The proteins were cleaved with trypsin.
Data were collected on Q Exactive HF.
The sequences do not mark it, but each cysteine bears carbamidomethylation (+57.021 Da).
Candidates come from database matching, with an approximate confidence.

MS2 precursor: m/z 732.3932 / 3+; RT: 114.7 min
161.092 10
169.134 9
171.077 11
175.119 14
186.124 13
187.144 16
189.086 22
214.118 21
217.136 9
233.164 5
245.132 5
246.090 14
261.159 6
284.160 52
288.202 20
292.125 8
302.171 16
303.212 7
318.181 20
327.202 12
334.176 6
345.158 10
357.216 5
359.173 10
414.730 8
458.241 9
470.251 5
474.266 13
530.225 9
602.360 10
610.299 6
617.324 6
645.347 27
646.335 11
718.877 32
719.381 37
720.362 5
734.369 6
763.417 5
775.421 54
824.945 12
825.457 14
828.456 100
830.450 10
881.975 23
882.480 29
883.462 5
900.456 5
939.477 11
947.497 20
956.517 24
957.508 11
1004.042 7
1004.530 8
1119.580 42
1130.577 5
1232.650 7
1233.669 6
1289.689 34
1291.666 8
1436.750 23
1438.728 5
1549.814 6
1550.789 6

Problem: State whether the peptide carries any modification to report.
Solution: No, there is none to report.

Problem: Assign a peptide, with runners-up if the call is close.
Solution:
#1 STLMNVLFGLYQPEKGEIR	very likely

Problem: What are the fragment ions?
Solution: 161.092 a(2), 171.077 b(2)-H2O, 175.119 y(1), 186.124 internal KG, 189.086 b(2), 214.118 internal NV, 217.136 internal LM-CO, 233.164 internal LF-CO, 245.132 internal LM, 246.090 internal MN, 261.159 internal LF, 284.160 b(3)-H2O, 288.202 y(2), 302.171 b(3), 318.181 internal LFG, 327.202 internal NVL, 334.176 internal GLY, 345.158 internal MNV, 359.173 internal LMN, 414.730 y(7) 2+, 458.241 internal LMNV, 470.251 y(8)-NH3 2+, 474.266 y(4), 530.225 b(5)-NH3, 602.360 y(5), 645.347 y(11) 2+, 718.877 y(12) 2+, 719.381 y(12) 2+ isotope, 775.421 y(13) 2+, 824.945 y(14) 2+, 828.456 y(7), 881.975 y(15) 2+, 882.480 y(15) 2+ isotope, 939.477 y(8)-NH3, 947.497 y(16) 2+, 956.517 y(8), 1004.042 y(17) 2+, 1119.580 y(9), 1232.650 y(10), 1289.689 y(11), 1436.750 y(12), 1549.814 y(13)

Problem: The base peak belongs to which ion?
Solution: m/z 828.456 is labelled y(7), which refers to the last 7 residues (PEKGEIR), charge 1+.

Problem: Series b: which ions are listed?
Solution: b2 and b3.

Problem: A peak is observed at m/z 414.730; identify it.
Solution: Assignment for m/z 414.730: y(7) 2+, i.e. the last 7 residues (PEKGEIR), charge 2+.

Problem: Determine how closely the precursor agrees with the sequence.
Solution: That is an error of +5.5 ppm, since the calculated m/z is 732.3892.